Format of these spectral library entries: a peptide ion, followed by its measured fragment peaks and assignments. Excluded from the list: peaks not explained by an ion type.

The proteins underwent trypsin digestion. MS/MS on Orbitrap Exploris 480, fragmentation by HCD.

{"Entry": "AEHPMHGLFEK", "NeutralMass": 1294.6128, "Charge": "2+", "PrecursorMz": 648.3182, "ions": [[102.0559,3,"E immonium"],[110.0719,60,"H immonium"],[120.0817,5,"F immonium"],[129.1030,15,"y(1)-H2O"],[130.0868,7,"y(1)-NH3"],[147.1137,14,"y(1)"],[173.0932,3,"a(2)"],[235.1212,6,"internal-HP"],[258.1465,10,"y(2)-H2O"],[267.1105,7,"internal-EH"],[276.1574,10,"y(2)"],[320.1369,17,"b(3)-H2O"],[338.1480,48,"b(3)"],[380.6684,6,"b(7)(2+)"],[423.2249,14,"y(3)"],[437.2107,6,"b(8)(2+)"],[479.7470,12,"y(8)(2+)"],[539.2720,16,"y(9)-H2O(2+)"],[548.2766,34,"y(9)(2+)"],[566.2495,4,"b(5)"],[575.2670,6,"b(10)(2+)"],[593.3353,13,"y(5)"],[639.3162,5,"prec-H2O(2+)"],[683.3361,9,"internal-PMHGLF"],[703.3104,4,"b(6)"],[730.3891,14,"y(6)"],[760.3168,7,"b(7)"],[861.4393,9,"y(7)"],[873.4085,11,"b(8)"],[940.4881,6,"y(8)-H2O"],[941.4753,3,"y(8)-NH3"],[958.4879,100,"y(8)"],[1020.4863,6,"b(9)"],[1095.5490,4,"y(9)"],[1149.5188,8,"b(10)"]]}
Conf.: 99%

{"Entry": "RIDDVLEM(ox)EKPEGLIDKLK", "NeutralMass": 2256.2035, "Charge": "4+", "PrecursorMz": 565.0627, "ions": [[102.0554,42,"E immonium"],[129.1028,41,"y(1)-H2O"],[147.1137,11,"y(1)"],[300.1576,9,"b(5)(2+)"],[388.2915,10,"y(3)"],[500.2474,65,"b(4)"],[503.3217,18,"y(4)"],[599.3193,100,"b(5)"],[616.4009,21,"y(5)"],[708.8961,27,"y(12)(2+)"],[712.3985,23,"b(6)"],[764.4193,15,"y(13)-H2O(2+)"],[764.8944,17,"y(13)-NH3(2+)"],[773.4173,31,"y(13)(2+)"],[786.5124,9,"y(7)"],[1012.6057,26,"y(9)"]]}
Conf.: 99%